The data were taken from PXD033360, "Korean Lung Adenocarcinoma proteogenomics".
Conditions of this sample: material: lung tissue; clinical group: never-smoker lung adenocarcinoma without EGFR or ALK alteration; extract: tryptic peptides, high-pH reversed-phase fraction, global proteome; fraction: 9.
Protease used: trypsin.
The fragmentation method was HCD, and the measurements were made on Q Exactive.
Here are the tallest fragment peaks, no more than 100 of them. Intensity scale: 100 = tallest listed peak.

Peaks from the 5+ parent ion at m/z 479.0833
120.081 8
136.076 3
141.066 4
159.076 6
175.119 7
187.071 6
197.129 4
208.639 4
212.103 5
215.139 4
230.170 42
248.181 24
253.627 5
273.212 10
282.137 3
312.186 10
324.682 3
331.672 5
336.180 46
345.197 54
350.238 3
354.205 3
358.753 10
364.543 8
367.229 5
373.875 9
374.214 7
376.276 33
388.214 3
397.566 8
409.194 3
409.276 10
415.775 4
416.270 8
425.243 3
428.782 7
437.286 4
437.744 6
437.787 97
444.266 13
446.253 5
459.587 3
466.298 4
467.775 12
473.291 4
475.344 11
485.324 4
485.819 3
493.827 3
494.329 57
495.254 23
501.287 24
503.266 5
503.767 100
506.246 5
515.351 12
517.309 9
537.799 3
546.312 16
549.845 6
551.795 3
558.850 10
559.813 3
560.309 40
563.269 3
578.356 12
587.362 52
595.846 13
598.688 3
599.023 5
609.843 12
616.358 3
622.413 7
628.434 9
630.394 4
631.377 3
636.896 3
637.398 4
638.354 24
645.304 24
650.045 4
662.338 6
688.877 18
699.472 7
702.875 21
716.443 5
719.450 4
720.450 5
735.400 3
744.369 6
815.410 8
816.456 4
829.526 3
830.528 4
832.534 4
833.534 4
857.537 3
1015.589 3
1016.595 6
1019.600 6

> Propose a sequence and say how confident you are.
[+229.1629]-DVGPHRDLVGELGTALRK[+229.1629] (99%)

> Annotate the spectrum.
internal GT-18	141.066
internal GT	159.076
internal GE	187.071
tag ion	230.170
b7^3	336.180
b1	345.197
y4-17^2	350.238
y4^2	358.753
b8^3	373.875
y1	376.276
internal HRD	409.194
y5^2	409.276
a2	416.270
y6-18^2	428.782
b6-17^2	437.744
y6^2	437.787
b2	444.266
b6^2	446.253
a3	473.291
y7-18^2	485.324
y7-17^2	485.819
y7^2	494.329
b7-17^2	495.254
b3	501.287
b7^2	503.767
internal PHRD	506.246
y2-17	515.351
y8-18^2	549.845
b8-17^2	551.795
y8^2	558.850
b8^2	560.309
y9-18^2	578.356
y9^2	587.362
y14^3	598.688
y14^3 isotope	599.023
b9^2	609.843
y3-17	628.434
y10^2	636.896
y10^2 isotope	637.398
b10^2	638.354
y16^3	650.045
y4-17	699.472
b11^2	702.875
b5	735.400
y6-17	857.537
y17-17^2	1015.589

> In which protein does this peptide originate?
Tissue alpha-L-fucosidase (FUCA1, P04066), residues 157 to 174.

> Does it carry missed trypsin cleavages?
2 in total, after R6 and R17.

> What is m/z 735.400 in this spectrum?
m/z 735.400: b5, the first 5 residues (DVGPH), charge 1+.

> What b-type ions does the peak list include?
b1, b2, b3, b5, b6, b7, b8, b9, b10 and b11.